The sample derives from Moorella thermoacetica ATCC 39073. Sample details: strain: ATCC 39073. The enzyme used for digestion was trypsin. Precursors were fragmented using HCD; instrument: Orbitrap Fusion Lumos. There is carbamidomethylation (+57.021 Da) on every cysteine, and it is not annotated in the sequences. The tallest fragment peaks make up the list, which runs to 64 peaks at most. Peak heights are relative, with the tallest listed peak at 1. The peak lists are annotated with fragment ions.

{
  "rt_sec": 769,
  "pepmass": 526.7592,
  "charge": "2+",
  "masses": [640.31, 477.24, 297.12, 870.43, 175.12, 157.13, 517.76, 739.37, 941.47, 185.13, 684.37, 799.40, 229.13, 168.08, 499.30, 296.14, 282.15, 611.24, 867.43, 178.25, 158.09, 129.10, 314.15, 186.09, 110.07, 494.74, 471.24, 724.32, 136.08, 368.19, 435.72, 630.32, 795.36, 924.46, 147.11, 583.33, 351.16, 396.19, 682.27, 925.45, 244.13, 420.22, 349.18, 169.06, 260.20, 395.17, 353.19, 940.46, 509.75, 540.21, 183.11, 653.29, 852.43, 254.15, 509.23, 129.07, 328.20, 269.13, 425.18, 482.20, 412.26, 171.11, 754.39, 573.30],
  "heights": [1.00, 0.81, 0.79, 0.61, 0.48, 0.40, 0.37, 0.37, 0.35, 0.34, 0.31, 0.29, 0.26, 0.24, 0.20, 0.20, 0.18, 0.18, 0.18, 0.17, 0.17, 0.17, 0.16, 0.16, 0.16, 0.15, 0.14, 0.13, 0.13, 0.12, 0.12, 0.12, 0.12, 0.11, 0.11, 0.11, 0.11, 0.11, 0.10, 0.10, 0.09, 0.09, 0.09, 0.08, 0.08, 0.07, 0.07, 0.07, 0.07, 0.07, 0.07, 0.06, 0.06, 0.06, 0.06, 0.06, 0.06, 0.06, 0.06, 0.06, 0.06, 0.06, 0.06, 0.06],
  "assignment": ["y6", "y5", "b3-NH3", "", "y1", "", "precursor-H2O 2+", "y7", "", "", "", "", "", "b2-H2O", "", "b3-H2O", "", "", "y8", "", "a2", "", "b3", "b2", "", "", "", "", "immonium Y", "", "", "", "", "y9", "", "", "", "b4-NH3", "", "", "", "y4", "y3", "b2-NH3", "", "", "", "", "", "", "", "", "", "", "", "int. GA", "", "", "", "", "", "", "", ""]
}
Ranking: {"QGQVYGASSR": 0.99}
Mods: none; Monoisotopic mass: 1051.5047 Da; Error: -0.8 ppm; Share of listed intensity explained: 47%; Observed mass: 1051.504 Da; Residues whose order the peaks leave open: none